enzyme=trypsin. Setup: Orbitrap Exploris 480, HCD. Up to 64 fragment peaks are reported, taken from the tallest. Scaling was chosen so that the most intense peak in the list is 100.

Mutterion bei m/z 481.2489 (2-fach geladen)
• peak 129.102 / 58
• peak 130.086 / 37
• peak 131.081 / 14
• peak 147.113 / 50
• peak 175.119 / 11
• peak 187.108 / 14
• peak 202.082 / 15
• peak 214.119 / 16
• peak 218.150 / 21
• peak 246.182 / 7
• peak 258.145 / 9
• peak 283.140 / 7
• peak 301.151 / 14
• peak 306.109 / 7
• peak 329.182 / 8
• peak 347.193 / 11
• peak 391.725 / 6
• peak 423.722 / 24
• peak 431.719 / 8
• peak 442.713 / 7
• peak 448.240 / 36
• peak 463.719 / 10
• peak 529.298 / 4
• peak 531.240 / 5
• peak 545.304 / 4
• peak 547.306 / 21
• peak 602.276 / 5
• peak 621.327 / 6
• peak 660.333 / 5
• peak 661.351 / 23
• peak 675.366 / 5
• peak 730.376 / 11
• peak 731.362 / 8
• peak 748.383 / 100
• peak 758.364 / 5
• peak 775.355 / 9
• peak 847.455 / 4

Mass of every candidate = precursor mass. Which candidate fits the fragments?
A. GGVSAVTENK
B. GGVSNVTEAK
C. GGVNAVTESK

Chosen: B (GGVSNVTEAK).

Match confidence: 99%
Assignments:
129.102 → y1-18
130.086 → y1-17
147.113 → y1
187.108 → internal VS
202.082 → internal SN
214.119 → b3
218.150 → y2
283.140 → b4-18
301.151 → b4
329.182 → y3-18
347.193 → y3
448.240 → y4
529.298 → y5-18
547.306 → y5
661.351 → y6
730.376 → y7-18
731.362 → y7-17
748.383 → y7
847.455 → y8